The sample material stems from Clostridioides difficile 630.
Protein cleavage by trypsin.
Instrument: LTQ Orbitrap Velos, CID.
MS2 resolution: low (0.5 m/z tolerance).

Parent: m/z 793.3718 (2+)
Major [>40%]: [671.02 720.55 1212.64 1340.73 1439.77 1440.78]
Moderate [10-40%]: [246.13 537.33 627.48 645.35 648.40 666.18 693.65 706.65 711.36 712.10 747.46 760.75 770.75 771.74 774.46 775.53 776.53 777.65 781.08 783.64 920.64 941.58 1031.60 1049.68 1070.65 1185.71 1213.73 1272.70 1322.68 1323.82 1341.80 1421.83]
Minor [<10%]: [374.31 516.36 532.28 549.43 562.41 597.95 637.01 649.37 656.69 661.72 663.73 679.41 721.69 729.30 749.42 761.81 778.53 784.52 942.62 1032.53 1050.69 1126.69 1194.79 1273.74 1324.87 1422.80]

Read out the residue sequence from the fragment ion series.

Precursor m/z 793.3718, charge 2+, neutral mass 1584.729 Da.

y series, read from the C-terminus, beginning at water plus a proton (19.018):
y2 246.13: +227.11 = a gap that fits A + R, or K/Q + V, or L/I + N (order open)
y3 374.31: +128.18 = K/Q
y4 537.33: +163.02 = Y
y 941.58: +404.25 = unidentified residues
y 1070.65: +129.07 = E
y 1185.71: +115.06 = D
y 1272.70: +86.99 = S
Intact peptide (MH+) less the final y ion: 313.04 = unidentified residues

b series, N-terminal residue first, counted from a proton (1.007):
b 516.36: +515.35 = unidentified residues
b 645.35: +128.99 = E
b 920.64: +275.29 = a gap that fits C(+71.04) + T, or F + K/Q, or K/Q + M(+15.99) (order open)
b 1049.68: +129.04 = E
b 1212.64: +162.96 = Y
b 1340.73: +128.09 = K/Q
b 1439.77: +99.04 = V
Step from the final b ion to the whole peptide (MH+ - H2O): 127.96 = K/Q

The steps fix [313.04]SDE[275.29]EY(K/Q)V(K/Q), where a mass stands for residues that they leave open.

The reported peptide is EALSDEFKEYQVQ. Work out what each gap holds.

313.04 = EAL (calculated 313.164)
275.29 = FK (calculated 275.163)
The whole peptide comes to 1584.731 Da, against 1584.729 measured.

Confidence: 0.99
Fragment ions:
1439.77 → b12
1340.73 → b11
720.55 → b12++
1440.78 → b12 isotope
671.02 → b11++
1212.64 → b10
1341.80 → b11 isotope
941.58 → y7
774.46 → b7-H2O
1322.68 → b11-H2O
1272.70 → y10
1421.83 → b12-H2O
648.40 → y5-H2O
693.65 → y11++
1185.71 → y9
1323.82 → b11-H2O isotope
1070.65 → y8
1049.68 → b9
1213.73 → b10 isotope
1031.60 → b9-H2O
645.35 → b6
920.64 → b8
246.13 → y2
537.33 → y4
1273.74 → y10 isotope
637.01 → y10++
374.31 → y3
942.62 → y7 isotope
1050.69 → b9 isotope
516.36 → b5